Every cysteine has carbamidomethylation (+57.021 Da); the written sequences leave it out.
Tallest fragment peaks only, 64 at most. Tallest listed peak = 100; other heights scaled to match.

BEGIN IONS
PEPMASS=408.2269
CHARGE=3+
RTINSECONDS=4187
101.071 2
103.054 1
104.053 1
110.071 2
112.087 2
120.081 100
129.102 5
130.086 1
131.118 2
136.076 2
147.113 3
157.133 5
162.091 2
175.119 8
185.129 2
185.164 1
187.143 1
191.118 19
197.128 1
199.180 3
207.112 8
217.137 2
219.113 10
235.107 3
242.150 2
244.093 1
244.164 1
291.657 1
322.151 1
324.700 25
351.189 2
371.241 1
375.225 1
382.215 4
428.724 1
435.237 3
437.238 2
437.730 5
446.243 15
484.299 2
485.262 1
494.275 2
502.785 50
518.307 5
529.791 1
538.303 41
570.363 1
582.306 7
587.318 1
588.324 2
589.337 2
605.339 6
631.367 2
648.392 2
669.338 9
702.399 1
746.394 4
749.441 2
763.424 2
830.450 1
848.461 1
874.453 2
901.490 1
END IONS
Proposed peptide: FALQDFGLRR
Confidence in the match: confident
Not ruled out: none close
Modified residues: none
Molecular formula: C56H87N17O14
Calculated monoisotopic mass: 1221.6618 Da
Precursor error: -2.4 ppm
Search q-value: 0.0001
Order not shown by the fragments: F6-R9
Explained peaks:
| m/z | ion |
|---|---|
| 175.119 | y1 |
| 648.392 | y5 |
| 324.700 | y5 2+ |
| 763.424 | y6 |
| 382.215 | y6 2+ |
| 446.243 | y7 2+ |
| 502.785 | y8 2+ |
| 538.303 | y9 2+ |
| 219.113 | b2 |
| 484.299 | y4-NH3 |
| 631.367 | y5-NH3 |
| 746.394 | y6-NH3 |
| 437.238 | y7-H2O 2+ |
| 437.730 | y7-NH3 2+ |
| 494.275 | y8-NH3 2+ |
| 529.791 | y9-NH3 2+ |
| 191.118 | a2 |
| 157.133 | int. AL-CO |
| 185.129 | int. AL |
| 242.150 | int. LQ |
| 244.093 | int. QD |
| 101.071 | Imm-Q |
| 112.087 | Imm-R-NH3 |
| 120.081 | Imm-F |

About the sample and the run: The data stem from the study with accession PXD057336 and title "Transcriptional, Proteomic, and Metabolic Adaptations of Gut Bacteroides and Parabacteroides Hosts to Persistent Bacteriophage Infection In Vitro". Pellets and lyophilized supernatants were lysed in SDS/TEAB, reduced with DTT, alkylated with IAA and trypsin-digested on S-Trap columns. 1D nanoLC-MS/MS ran on a 75 cm C18 column with a 140 min gradient on an Orbitrap Exploris 480, top-15 DDA. The protein sample was treated with trypsin for digestion. Acquisition: HCD on Orbitrap Exploris 480.